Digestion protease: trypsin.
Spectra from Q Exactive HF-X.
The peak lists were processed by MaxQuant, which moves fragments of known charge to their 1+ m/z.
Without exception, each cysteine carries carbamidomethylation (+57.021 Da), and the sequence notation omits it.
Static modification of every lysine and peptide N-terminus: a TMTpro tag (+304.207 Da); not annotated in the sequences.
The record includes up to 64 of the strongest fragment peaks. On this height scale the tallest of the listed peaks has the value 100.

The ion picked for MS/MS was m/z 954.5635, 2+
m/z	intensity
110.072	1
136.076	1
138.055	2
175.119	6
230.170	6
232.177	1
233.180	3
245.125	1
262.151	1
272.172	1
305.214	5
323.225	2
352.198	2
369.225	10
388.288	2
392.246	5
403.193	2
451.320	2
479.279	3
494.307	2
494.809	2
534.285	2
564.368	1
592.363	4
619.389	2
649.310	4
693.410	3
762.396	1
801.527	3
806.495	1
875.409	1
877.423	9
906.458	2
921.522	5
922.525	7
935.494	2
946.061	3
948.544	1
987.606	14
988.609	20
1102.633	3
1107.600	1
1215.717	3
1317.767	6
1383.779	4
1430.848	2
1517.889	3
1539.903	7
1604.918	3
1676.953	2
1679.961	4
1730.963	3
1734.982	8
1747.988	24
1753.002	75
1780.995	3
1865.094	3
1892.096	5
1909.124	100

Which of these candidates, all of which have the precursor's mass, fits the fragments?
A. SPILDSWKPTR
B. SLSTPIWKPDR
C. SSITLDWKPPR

Answer: C (SSITLDWKPPR). Matched ions (b and y): 2 for A, 5 for B and 16 for C.

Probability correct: 0.99
Interpreted peaks: y1 at 175.12; y2 at 272.17; whole tag at 305.21; y3-NH3 at 352.20; y3 at 369.23; b1 at 392.25; b2 at 479.28; y5++ at 494.31; y5++ isotope at 494.81; a3 at 564.37; b3 at 592.36; b4 at 693.41; y4 at 801.53; b5 at 806.50; b6 at 921.52; y5 at 987.61; y6 at 1102.63; b7 at 1107.60; y7 at 1215.72; b8 at 1539.90